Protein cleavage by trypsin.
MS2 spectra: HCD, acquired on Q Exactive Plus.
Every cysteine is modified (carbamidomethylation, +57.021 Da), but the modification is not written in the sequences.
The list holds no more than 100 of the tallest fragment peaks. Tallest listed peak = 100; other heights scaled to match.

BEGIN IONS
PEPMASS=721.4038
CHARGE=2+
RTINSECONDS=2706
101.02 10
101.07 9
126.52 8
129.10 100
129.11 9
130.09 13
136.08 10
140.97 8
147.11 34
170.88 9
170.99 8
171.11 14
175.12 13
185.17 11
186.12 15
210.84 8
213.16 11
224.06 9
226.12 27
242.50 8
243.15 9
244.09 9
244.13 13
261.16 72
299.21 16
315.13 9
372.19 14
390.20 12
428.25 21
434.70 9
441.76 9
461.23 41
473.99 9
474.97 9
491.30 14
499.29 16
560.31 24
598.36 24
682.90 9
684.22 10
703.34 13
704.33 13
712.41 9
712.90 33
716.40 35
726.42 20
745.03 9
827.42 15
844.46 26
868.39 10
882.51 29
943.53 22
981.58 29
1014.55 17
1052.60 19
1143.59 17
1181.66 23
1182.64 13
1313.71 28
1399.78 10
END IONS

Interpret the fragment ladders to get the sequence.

The precursor at m/z 721.4038, charge 2+, has a neutral mass of 1440.793 Da.

The y-ion series, read from the C-terminus, with a start of 19.018 (water plus a proton):
y1 147.11: +128.09 = K
y2 261.16: +114.05 = N
y3 390.20: +129.04 = E
y4 461.23: +71.03 = A
y5 560.31: +99.08 = V
y? 716.40: +156.09 = a mass that would fit R, or G + V
y? 844.46: +128.06 = Q
y? 943.53: +99.07 = V
y? 1014.55: +71.02 = A
y? 1143.59: +129.04 = E
y? 1313.71: +170.12 = a mass that would fit A + V, or G + L/I
MH+ exceeds the last y ion by 128.09, corresponding to K

Starting from a proton (1.007), the b series reads from the N-terminus:
b2 186.12: +185.11 = a mass that would fit G + K
b3 299.21: +113.09 = L/I
b4 428.25: +129.04 = E
b5 499.29: +71.04 = A
b6 598.36: +99.07 = V
b7 726.42: +128.06 = Q
b? 882.51: +156.09 = a mass that would fit R, or G + V
b? 981.58: +99.07 = V
b? 1052.60: +71.02 = A
b? 1181.66: +129.06 = E
The gap from the last b ion to the whole peptide (MH+, less water) is 242.13, which corresponds to a mass that would fit E + L/I, or K + N

Given the precursor mass, the b ion at 186.12 and the y ion at 1313.71 break bonds that are 57.02 apart: G

From these steps alone: KGLEAVQ<gap 156.09>VAENK. L = Leu or Ile.

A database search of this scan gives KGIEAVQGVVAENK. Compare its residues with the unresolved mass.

156.09: GV, 156.090 by calculation
Total: 1440.794 Da calculated, 1440.793 Da from the precursor.

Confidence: 99%
Fragment assignments: 101.07 -> immonium Q, 129.10 -> y1-H2O+, 130.09 -> y1-NH3+, 147.11 -> y1+, 171.11 -> int. GI, 186.12 -> b2+, 243.15 -> y2-H2O+, 244.09 -> int. EN, 244.13 -> y2-NH3+, 261.16 -> y2+, 299.21 -> b3+, 315.13 -> int. AEN, 372.19 -> y3-H2O+, 390.20 -> y3+, 428.25 -> b4+, 441.76 -> b9++, 461.23 -> y4+, 491.30 -> b10++, 499.29 -> b5+, 560.31 -> y5+, 598.36 -> b6+, 712.90 -> prec-NH3++, 716.40 -> y7+, 726.42 -> b7+, 827.42 -> y8-NH3+, 844.46 -> y8+, 882.51 -> b9+, 943.53 -> y9+, 981.58 -> b10+, 1014.55 -> y10+, 1052.60 -> b11+, 1143.59 -> y11+, 1181.66 -> b12+, 1313.71 -> y13+